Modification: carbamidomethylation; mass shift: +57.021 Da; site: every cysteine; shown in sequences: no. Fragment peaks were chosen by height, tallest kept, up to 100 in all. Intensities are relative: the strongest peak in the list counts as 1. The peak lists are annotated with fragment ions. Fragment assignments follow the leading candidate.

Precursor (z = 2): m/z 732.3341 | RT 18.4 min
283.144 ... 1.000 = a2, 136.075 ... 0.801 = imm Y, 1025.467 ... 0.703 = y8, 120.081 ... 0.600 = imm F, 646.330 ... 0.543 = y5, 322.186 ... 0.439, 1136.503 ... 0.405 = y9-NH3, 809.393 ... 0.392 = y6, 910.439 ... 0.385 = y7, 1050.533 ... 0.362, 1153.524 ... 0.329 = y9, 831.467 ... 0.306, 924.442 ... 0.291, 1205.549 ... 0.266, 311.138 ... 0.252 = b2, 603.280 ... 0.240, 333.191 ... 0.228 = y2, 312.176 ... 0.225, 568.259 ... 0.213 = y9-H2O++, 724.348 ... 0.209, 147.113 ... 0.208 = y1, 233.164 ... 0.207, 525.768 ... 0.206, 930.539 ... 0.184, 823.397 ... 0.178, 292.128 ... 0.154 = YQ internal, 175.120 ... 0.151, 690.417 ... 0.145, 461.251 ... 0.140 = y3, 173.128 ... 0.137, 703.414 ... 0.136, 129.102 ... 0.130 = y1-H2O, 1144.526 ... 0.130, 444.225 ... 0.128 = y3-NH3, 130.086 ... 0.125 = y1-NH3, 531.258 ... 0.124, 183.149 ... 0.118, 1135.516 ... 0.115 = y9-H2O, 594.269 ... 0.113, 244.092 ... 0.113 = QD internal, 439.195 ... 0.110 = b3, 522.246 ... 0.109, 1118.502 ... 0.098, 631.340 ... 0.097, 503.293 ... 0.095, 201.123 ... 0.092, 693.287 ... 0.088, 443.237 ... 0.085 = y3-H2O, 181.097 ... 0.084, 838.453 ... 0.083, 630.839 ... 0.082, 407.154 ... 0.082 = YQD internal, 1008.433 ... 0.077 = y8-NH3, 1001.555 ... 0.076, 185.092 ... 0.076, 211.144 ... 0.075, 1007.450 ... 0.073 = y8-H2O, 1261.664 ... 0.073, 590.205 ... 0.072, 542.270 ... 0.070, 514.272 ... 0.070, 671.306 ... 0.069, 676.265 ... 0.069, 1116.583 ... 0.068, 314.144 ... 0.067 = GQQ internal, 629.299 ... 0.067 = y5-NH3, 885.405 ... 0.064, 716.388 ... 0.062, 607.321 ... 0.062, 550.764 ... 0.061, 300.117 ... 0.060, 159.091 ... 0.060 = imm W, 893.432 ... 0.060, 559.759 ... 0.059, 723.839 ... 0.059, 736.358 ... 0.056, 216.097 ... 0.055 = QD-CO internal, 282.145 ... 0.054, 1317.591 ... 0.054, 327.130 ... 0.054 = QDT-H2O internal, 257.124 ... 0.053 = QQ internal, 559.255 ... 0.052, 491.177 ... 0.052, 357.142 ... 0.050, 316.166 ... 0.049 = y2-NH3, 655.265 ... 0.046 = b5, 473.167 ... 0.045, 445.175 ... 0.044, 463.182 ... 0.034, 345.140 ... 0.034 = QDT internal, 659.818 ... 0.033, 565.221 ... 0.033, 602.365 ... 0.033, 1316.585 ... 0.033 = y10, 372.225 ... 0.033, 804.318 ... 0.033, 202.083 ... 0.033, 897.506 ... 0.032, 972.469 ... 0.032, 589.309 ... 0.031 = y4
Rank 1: FYQDTYGQQWK
Confidence in the match: 0.99
Close rivals: none found
Modified residues: none
Error: +1.3 ppm
Explained intensity: 53%
Bond coverage: 10 of 10
Protein match: Heterogeneous nuclear ribonucleoprotein R (HNRNPR, O43390)
Location: 623-633
Residues whose order the peaks leave open: none

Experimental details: Species: Homo sapiens. Experimental condition: run type: fraction series; strain: HEK293; material: cells; fraction: 09. Fragmentation was done with HCD.